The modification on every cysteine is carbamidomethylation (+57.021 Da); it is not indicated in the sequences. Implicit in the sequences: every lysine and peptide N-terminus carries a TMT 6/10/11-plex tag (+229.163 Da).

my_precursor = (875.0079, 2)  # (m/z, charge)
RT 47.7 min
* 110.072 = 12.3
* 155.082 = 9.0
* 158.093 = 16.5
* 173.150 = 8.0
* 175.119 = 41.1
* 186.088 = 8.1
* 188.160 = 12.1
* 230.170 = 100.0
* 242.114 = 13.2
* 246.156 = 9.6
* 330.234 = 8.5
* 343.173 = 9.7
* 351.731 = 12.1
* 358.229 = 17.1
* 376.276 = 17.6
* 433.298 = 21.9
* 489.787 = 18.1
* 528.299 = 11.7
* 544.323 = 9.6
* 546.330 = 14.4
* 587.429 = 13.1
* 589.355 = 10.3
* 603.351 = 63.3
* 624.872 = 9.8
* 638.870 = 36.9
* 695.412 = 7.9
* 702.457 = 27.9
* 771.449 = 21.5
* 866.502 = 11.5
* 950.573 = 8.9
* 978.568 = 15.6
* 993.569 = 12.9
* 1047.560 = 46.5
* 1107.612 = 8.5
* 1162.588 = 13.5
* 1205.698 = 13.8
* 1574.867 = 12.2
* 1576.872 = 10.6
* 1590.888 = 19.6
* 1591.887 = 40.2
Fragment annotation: 175.119: y1 +R; 246.156: y2 +A; 544.323: y5 +ALN; 771.449: y7 +LN; 1047.560: y9 +FE; 1162.588: y10 +D; 587.429: b1 +K; 702.457: b2 +D; 978.568: b4 +FE; 546.330: b5++ +L; 1205.698: b6 +N; 603.351: b6++; 638.870: b7++ +A; 695.412: b8++ +L; 158.093: y1-NH3; 343.173: y3-NH3; 950.573: a4; 866.502: precursor-NH3++; 186.088: internal NA; 230.170: tag ion
Candidate peptides: {"KDFELNALNAR": "very strong"}
Modifications: only the fixed ones
Chemical formula: C72[13C]8H131N19[15N]2O22
Share of listed intensity explained: 63%
Bond coverage: 9 of 10
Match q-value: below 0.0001
Protein: Myosin-7 (Myh7, Q91Z83)

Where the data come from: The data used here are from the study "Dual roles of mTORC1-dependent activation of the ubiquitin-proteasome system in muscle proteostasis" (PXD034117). In terms of species, the sample is from Mus musculus. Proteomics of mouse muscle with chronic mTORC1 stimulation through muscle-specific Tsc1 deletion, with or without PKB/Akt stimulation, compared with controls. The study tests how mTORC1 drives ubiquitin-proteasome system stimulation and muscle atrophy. Experimental condition: material: skeletal muscle. Proteins were digested with trypsin. Spectra were acquired on Q Exactive HF.